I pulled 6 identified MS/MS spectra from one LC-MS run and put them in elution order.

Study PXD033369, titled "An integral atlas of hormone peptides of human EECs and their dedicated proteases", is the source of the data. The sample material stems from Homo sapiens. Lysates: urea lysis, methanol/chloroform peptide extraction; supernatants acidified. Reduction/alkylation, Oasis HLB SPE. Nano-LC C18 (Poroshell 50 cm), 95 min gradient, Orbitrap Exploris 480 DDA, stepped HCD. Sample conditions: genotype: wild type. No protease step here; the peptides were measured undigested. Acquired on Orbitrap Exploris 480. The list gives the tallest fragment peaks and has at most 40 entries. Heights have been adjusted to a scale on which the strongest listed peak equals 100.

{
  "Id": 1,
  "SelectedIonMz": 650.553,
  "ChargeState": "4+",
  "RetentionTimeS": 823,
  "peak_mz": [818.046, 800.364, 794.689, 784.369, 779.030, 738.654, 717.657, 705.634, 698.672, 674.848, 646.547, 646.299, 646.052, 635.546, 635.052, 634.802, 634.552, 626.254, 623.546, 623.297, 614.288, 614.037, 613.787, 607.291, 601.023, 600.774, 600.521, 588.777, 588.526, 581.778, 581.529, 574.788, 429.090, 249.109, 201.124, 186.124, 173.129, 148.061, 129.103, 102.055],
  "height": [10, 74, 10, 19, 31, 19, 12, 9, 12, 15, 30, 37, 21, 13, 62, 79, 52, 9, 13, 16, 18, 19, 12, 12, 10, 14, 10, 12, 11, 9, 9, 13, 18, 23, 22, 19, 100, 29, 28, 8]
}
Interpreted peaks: E immonium 102.055, y1 148.061, a2 173.129, int GK 186.124, b2 201.124, y2 249.109, y20⁴⁺ 600.521, y20⁴⁺+i 600.774, y20⁴⁺+2i 601.023, y10²⁺ 626.254, parent-CH4SO⁴⁺ 634.552, parent-CH4SO⁴⁺+i 634.802, parent-CH4SO⁴⁺+2i 635.052, parent-H2O⁴⁺ 646.052, parent-NH3⁴⁺ 646.299, parent-NH3⁴⁺+i 646.547, b12²⁺ 674.848, b18³⁺ 698.672, y17³⁺ 705.634, y18³⁺ 738.654, b20³⁺ 784.369, y20³⁺ 800.364, b21³⁺ 818.046
Possible peptides:
  SLGKVGTRC[Carbamidomethyl]C[Carbamidomethyl]TKPESERM[Oxidation]PC[Carbamidomethyl]TE [high, 90%]
Protein match: Albumin (ALB, P02769)
Species: Bos taurus

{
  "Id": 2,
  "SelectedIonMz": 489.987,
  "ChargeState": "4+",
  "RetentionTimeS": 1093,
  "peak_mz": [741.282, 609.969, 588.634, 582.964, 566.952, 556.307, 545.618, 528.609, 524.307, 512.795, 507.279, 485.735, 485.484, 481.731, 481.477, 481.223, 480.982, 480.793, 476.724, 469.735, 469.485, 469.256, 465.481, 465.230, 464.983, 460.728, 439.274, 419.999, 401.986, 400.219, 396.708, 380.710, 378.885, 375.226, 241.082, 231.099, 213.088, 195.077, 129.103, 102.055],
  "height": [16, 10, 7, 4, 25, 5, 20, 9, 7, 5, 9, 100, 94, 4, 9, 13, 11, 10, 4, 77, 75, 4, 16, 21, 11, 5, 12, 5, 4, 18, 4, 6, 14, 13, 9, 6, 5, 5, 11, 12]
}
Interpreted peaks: a1 102.055, a2 231.099, b2-H2O 241.082, y6²⁺ 375.226, y13⁴⁺ 396.708, y10³⁺ 400.219, y7²⁺ 439.274, y8-CH4SO²⁺ 480.793, parent-H2O⁴⁺ 485.484, parent-NH3⁴⁺ 485.735, y8²⁺ 512.795, y9-CH4SO²⁺ 524.307, y13³⁺ 528.609, y9²⁺ 556.307, y14³⁺ 566.952, y15³⁺ 609.969, b6-H2O 741.282
Possible peptides:
  EEDNRDSSM[Oxidation]KLSFRAR [very high, 99%]
Protein match: Chromogranin-A (CHGA, P10645)
Species: Homo sapiens

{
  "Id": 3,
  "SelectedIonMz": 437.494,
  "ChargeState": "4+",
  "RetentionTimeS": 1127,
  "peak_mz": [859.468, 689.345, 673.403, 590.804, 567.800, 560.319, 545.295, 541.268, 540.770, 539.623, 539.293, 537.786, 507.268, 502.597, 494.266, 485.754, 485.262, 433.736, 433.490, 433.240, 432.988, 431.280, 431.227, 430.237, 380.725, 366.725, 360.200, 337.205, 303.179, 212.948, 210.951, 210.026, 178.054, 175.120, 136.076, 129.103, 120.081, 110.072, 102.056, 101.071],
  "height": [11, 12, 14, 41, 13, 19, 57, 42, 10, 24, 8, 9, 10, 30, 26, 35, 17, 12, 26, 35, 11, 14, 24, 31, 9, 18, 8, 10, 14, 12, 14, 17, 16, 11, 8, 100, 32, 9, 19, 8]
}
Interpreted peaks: Q immonium 101.071, E immonium 102.056, F immonium 120.081, y1 175.120, y2 303.179, y5²⁺ 337.205, b6²⁺ 380.725, y7²⁺ 430.237, y3 431.280, parent-H2O⁴⁺ 432.988, parent-NH3⁴⁺ 433.240, parent-NH3⁴⁺+i 433.490, y8-H2O²⁺ 485.262, y8-NH3²⁺ 485.754, y8²⁺ 494.266, y12³⁺ 502.597, b9²⁺ 537.786, y13³⁺ 545.295, y4 560.319, y9²⁺ 567.800, y5 673.403, y11²⁺ 689.345, y7 859.468
Possible peptides:
  LKKNEFQGELEKQR [very high, 99%]
Protein match: Golgi membrane protein 1 (GOLM1, Q8NBJ4)
Species: Homo sapiens

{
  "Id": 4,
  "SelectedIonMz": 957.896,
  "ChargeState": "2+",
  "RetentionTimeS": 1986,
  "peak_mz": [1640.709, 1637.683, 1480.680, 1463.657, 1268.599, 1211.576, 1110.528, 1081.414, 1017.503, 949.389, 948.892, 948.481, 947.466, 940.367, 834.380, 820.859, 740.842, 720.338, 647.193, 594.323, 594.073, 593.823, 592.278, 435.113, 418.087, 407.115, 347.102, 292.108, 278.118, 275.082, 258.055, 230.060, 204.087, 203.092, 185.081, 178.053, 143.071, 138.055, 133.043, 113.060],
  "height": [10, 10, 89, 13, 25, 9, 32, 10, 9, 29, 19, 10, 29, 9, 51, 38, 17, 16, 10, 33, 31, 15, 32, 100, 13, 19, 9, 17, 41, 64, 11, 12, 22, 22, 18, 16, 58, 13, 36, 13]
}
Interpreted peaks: a1 133.043, b2-NH3 258.055, b2 275.082, y2 278.118, int GEC[Carbamidomethyl] 347.102, a3 407.115, b3-NH3 418.087, b3 435.113, y5 592.278, b5 647.193, y6 720.338, y13²⁺ 740.842, y14²⁺ 820.859, y7 834.380, y8 947.466, parent-H2O²⁺ 948.892, parent-NH3²⁺ 949.389, b9 1081.414, y9 1110.528, y10 1211.576, y11 1268.599, y13-NH3 1463.657, y13 1480.680, b14 1637.683, y14 1640.709
Possible peptides:
  C[Carbamidomethyl]NC[Carbamidomethyl]PDGTYLNQKGEC[Carbamidomethyl]V [very high, 99%]
Protein match: Mucin-6 (MUC6, Q6W4X9)
Species: Homo sapiens

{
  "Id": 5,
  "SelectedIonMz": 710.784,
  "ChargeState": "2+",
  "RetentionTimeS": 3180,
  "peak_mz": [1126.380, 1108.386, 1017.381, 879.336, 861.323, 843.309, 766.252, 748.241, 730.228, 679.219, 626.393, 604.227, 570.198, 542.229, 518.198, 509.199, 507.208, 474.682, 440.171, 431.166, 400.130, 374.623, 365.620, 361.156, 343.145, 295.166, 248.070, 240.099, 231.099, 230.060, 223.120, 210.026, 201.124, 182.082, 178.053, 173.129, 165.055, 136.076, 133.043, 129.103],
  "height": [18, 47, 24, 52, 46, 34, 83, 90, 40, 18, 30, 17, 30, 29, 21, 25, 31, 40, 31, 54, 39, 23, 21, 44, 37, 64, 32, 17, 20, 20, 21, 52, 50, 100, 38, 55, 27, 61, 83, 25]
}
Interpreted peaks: C(cam) immonium 133.043, Y immonium 136.076, int SI-CO 173.129, y1 182.082, int SI 201.124, int C[Carbamidomethyl]S-H2O 230.060, b2-H2O 240.099, int C[Carbamidomethyl]S 248.070, y2 295.166, int SIC[Carbamidomethyl]-H2O 343.145, int SIC[Carbamidomethyl] 361.156, b3-H2O 400.130, y4 542.229, b5 679.219, b6-H2O 748.241, b6 766.252, b7-H2O 861.323, b7 879.336, b9-H2O 1108.386
Possible peptides:
  EQC[Carbamidomethyl]C[Carbamidomethyl]TSIC[Carbamidomethyl]SLY [very high, 99%]
Protein match: Insulin (INS, P01308)
Species: Homo sapiens

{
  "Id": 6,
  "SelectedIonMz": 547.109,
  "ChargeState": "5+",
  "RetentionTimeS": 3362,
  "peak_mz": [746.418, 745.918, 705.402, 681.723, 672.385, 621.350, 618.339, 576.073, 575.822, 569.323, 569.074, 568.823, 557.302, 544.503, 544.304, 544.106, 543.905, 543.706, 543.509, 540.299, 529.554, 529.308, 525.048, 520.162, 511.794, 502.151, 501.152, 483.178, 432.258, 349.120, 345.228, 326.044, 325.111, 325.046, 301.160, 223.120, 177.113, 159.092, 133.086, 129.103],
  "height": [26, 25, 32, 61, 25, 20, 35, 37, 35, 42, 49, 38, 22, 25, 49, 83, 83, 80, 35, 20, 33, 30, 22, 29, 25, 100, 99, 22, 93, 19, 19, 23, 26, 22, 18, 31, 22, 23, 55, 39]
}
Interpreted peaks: W immonium 159.092, y5-NH3²⁺ 301.160, y3 345.228, y4 432.258, parent-H2O⁵⁺ 543.509, parent-NH3⁵⁺ 543.706, parent-NH3⁵⁺+i 543.905, parent-NH3⁵⁺+2i 544.106, parent-NH3⁵⁺+3i 544.304, b9²⁺ 557.302, y5 618.339, b10²⁺ 621.350, y12²⁺ 672.385, b17³⁺ 681.723, b18³⁺ 705.402, y13²⁺ 745.918, y13²⁺+i 746.418
Possible peptides:
  QRLRC[Carbamidomethyl]ASIQKFGERALKAWSVAR [high, 90%]
Protein match: Albumin (ALB, P02769)
Species: Bos taurus